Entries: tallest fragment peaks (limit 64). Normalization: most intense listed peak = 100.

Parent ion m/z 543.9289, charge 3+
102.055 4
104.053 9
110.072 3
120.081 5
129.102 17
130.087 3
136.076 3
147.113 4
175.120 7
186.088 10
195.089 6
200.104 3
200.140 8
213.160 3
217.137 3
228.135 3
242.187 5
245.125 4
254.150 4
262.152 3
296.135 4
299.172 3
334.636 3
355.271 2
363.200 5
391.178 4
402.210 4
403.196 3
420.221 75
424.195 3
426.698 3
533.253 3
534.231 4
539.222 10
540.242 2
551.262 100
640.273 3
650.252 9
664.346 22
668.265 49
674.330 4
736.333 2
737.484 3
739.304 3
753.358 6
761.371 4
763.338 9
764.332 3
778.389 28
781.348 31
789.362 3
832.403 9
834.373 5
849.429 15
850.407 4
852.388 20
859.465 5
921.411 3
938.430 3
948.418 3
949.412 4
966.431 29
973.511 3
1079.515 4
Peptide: GHTQDEIANIMGTSR (99%)
Mods: none
Explained intensity: 85%
Backbone bonds with an ion: 13 of 14
Protein match: Putative transcriptional regulatory protein MMP0086 (MMP0086, Q6M132)
Organism: Methanococcus maripaludis
Fragment matches:
E immonium: 102.055
M immonium: 104.053
H immonium: 110.072
y1+: 175.120
int. AN: 186.088
b2+: 195.089
int. NI-CO: 200.140
int. NI: 228.135
y2-NH3+: 245.125
y2+: 262.152
b3+: 296.135
int. IAN: 299.172
b6++: 334.636
y3+: 363.200
b7++: 391.178
y4-H2O+: 402.210
y4-NH3+: 403.196
y4+: 420.221
b4+: 424.195
b8++: 426.698
y5-H2O+: 533.253
y5-NH3+: 534.231
b5+: 539.222
y5+: 551.262
a6+: 640.273
b6-H2O+: 650.252
y6+: 664.346
b6+: 668.265
a7+: 753.358
b7-H2O+: 763.338
y7+: 778.389
b7+: 781.348
y8-NH3+: 832.403
b8-H2O+: 834.373
y8+: 849.429
b8+: 852.388
a9+: 938.430
b9-H2O+: 948.418
b9-NH3+: 949.412
b9+: 966.431
b10+: 1079.515

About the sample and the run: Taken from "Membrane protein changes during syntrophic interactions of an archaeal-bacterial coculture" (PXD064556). Organisms in this study: Nitratidesulfovibrio vulgaris str. Hildenborough and Methanococcus maripaludis S2. Protein cleavage by trypsin. Precursors were fragmented using HCD; instrument: Orbitrap Exploris 480.